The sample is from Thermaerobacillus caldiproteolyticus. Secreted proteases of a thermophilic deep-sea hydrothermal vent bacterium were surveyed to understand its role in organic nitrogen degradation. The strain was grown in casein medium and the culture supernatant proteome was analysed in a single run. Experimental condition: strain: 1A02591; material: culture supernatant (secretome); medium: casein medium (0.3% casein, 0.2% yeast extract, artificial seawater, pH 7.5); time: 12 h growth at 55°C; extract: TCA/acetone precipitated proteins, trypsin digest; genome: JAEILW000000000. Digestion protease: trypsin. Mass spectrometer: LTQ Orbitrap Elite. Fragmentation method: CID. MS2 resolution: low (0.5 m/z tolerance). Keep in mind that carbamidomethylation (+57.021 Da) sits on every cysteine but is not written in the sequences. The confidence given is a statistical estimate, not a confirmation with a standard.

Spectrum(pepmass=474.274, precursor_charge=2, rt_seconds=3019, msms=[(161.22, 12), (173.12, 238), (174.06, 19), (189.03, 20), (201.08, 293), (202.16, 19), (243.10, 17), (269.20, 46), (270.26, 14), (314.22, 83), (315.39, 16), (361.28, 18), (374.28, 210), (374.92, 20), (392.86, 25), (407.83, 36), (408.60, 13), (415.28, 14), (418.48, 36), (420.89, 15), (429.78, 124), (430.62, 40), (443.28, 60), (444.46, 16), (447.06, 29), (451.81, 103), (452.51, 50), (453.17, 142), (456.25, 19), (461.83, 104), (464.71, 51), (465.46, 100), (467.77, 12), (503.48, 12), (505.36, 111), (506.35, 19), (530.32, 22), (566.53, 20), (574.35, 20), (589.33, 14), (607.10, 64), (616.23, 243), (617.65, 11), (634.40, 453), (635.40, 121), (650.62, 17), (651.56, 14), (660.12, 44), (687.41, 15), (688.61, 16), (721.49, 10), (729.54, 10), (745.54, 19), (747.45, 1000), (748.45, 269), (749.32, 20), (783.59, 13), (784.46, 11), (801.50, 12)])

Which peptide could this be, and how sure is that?
#1 SLIESGTIK: high, 99%

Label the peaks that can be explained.
a2 = 173.12; b2 = 201.08; b3 = 314.22; y7 2+ = 374.28; b4 = 443.28; b4 isotope = 444.46; parent-H2O 2+ = 465.46; y5 = 505.36; y5 isotope = 506.35; b5 = 530.32; y6 = 634.40; y6 isotope = 635.40; y7 = 747.45; y7 isotope = 748.45

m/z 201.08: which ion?
The ion at m/z 201.08 is b2, corresponding to the first 2 residues (SL), charge 1+.

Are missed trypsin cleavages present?
No site was missed.

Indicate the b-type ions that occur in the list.
b2, b3, b4 and b5.

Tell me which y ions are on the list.
y5, y6 and y7.